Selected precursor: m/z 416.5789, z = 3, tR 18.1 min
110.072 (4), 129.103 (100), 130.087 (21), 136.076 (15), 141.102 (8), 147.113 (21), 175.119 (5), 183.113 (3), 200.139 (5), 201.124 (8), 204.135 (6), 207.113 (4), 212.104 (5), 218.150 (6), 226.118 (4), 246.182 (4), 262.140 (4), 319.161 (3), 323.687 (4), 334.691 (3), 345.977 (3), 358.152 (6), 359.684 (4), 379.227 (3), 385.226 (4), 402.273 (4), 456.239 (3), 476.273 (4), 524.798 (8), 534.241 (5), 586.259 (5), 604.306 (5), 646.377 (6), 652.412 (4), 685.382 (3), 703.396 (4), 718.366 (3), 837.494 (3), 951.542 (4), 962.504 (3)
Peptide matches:
  AKPNNAHIALAK, 99%
Mods: none | Chemical formula: C55H94N18O15 | Theoretical neutral mass: 1246.7146 Da | Bonds covered: 7 of 11 | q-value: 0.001 | From protein: NAD-dependent protein deacetylase (npdA, Q18BG4) | Taxon: Clostridioides difficile | Residues whose order the peaks leave open: A1-K2, N5-A6, H7-I8, A9-L10
Peak annotations: 110.072: immonium H, 129.103: y1-H2O, 130.087: y1-NH3, 147.113: y1, 183.113: b2-NH3, 200.139: b2, 201.124: y2-NH3, 218.150: y2, 402.273: y4, 476.273: y9(2+), 524.798: y10(2+), 534.241: int(PNNAH), 652.412: y6, 837.494: y8, 951.542: y9

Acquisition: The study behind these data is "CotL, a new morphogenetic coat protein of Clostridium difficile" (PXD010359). Origin (species): Clostridioides difficile 630. The study characterises CotL, a spore coat protein of Clostridioides difficile needed for assembly of the spore coat and exosporium. Shotgun proteomics of purified spores was used to identify spore proteins. Only one run, from strain 630 spores, is deposited here. Conditions of this sample: strain: 630; material: spores; extract: total spore proteins, urea 8 M. Peptides were produced with trypsin as the protease. Spectra from Q Exactive HF, fragmentation method HCD.